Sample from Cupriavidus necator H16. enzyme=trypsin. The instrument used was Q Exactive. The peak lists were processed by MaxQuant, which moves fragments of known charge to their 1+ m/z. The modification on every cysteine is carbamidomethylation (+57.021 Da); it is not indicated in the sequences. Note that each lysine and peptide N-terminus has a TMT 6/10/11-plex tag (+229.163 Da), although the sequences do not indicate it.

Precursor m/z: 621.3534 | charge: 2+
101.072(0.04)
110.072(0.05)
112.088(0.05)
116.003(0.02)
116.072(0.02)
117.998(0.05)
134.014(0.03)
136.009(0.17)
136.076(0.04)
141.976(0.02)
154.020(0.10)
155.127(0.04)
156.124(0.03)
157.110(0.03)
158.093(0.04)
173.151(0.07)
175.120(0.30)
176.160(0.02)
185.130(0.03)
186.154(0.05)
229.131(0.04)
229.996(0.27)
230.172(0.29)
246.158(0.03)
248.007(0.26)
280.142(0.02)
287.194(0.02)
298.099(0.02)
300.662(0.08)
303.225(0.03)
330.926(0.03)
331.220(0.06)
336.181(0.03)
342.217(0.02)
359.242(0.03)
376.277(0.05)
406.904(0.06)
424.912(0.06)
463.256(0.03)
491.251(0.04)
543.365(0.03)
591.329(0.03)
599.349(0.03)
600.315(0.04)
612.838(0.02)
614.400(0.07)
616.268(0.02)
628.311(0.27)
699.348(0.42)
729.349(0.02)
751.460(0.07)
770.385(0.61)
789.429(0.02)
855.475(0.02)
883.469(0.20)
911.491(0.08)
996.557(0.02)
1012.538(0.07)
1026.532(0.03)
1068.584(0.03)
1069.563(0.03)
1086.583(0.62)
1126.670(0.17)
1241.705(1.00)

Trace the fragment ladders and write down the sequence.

Precursor m/z 621.3534, charge 2+, neutral mass 1240.692 Da.

y fragments, read from the C-terminus, starting with one water and one proton (19.018):
y1 175.120: +156.102 = R
y2 246.158: +71.038 = A
y3 359.242: +113.084 = L/I
y5 543.365: +184.123 = a gap that could be A + L/I
y6 614.400: +71.035 = A
y7 751.460: +137.060 = H
y8 911.491: +160.031 = C(+57.02)
Step from the final y ion to the whole peptide (MH+): 330.21 = T with the terminal +229.16

With a proton (1.007) as the starting point, the b ladder from the N-terminus reads:
b1 331.220: +330.213 = T with the terminal +229.16
b2 491.251: +160.031 = C(+57.02)
b3 628.311: +137.060 = H
b4 699.348: +71.037 = A
b5 770.385: +71.037 = A
b6 883.469: +113.084 = L/I
b7 996.557: +113.088 = L/I
Difference between MH+ less water and the last b ion: 227.13 = a gap that could be A + R, or L/I + N, or Q + V

TCHAAIIAR is the matched peptide, and its calculated mass is 1240.691 Da. Caveat: nothing in these steps tells L from I.

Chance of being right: 0.99
Fragment ions: immonium H = 110.072, immonium R-NH3 = 112.088, y1-H2O = 157.110, y1-NH3 = 158.093, y1 = 175.120, y2-NH3 = 229.131, cleaved tag = 230.172, y2 = 246.158, int(HAA) = 280.142, a1 = 303.225, b1 = 331.220, y3-NH3 = 342.217, y3 = 359.242, a2 = 463.256, b2 = 491.251, y5 = 543.365, a3 = 600.315, precursor-NH3++ = 612.838, y6 = 614.400, b3 = 628.311, b4 = 699.348, y7 = 751.460, b5 = 770.385, a6 = 855.475, b6 = 883.469, y8 = 911.491, b7 = 996.557, precursor = 1241.705